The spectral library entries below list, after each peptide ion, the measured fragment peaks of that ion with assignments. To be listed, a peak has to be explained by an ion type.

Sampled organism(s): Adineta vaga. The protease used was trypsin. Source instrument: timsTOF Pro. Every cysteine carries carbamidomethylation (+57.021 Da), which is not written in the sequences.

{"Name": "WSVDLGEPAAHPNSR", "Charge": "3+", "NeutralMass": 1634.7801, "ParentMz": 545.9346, "productMz": [286.141, 302.134, 415.183, 425.222, 473.246, 481.234, 518.256, 574.793, 610.305, 632.305, 681.344, 752.380, 832.414, 849.433, 866.400, 978.478, 1035.505], "y": [88, 97, 150, 314, 595, 79, 127, 161, 380, 92, 209, 127, 66, 1000, 131, 69, 198], "annotation": ["internal-DLG", "internal-SVD", "internal-DLGE", "y8++", "y4+", "y9-NH3++", "y10++", "y11++", "y5+", "y12++", "y6+", "y7+", "y8-NH3+", "y8+", "b8-H2O+", "y9+", "y10+"]}
Certainty: high, 99%

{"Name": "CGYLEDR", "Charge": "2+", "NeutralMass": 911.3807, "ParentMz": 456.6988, "productMz": [273.121, 290.147, 334.180, 353.126, 381.126, 401.178, 419.191, 515.245, 532.272, 695.339, 735.333, 752.358], "y": [48, 161, 62, 111, 247, 79, 346, 83, 992, 695, 59, 1000], "annotation": ["y2-NH3+", "y2+", "internal-GYL", "a3+", "b3+", "y3-H2O+", "y3+", "y4-NH3+", "y4+", "y5+", "y6-NH3+", "y6+"]}
Certainty: high, 99%